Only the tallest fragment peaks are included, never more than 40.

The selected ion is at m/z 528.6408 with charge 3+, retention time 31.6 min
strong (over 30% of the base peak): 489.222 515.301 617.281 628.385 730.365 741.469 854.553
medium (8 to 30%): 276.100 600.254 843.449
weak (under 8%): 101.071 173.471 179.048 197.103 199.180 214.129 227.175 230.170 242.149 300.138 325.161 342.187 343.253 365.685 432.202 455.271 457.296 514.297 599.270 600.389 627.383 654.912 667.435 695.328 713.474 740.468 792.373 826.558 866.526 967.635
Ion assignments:
| m/z | ion |
|---|---|
| 101.071 | imm Q |
| 179.048 | y1 |
| 199.180 | int IL-CO |
| 214.129 | int GR |
| 227.175 | int IL |
| 230.170 | tag ion |
| 242.149 | int LQ |
| 276.100 | y2 |
| 342.187 | int QGR |
| 343.253 | b1 |
| 365.685 | y6²⁺ |
| 432.202 | y3 |
| 455.271 | int LQGR |
| 489.222 | y4 |
| 515.301 | b3 |
| 600.254 | y5-NH3 |
| 600.389 | a4 |
| 617.281 | y5 |
| 628.385 | b4 |
| 654.912 | b10²⁺ |
| 713.474 | a5 |
| 730.365 | y6 |
| 741.469 | b5 |
| 826.558 | a6 |
| 843.449 | y7 |
| 854.553 | b6 |
| 967.635 | b7 |
Possible peptides:
1. [+229.1629]-LGDILILQGRPC[+57.0215] - high, 99%
Modifications: a TMT 6/10/11-plex tag on the N-terminus and carbamidomethylation on C12
Calculated mass: 1582.9068 Da
Mass error: -3.9 ppm
Explained intensity: 93%
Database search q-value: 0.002
Protein: Putative woronin body protein (CTHT_0014000, G0S1L2)
Position in protein: 392-403
Peptide ends: one end was not made by the enzyme

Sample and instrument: Source organism: Thermochaetoides thermophila. Sample details: strain: CGMCC 3.17990; material: mycelium; medium: CCM medium; time: 3 days growth; temperature: 30, 50 and 55 °C mixed in one TMT set; fraction: 5. The proteins underwent trypsin digestion. Instrument and fragmentation method: Q Exactive Plus, HCD.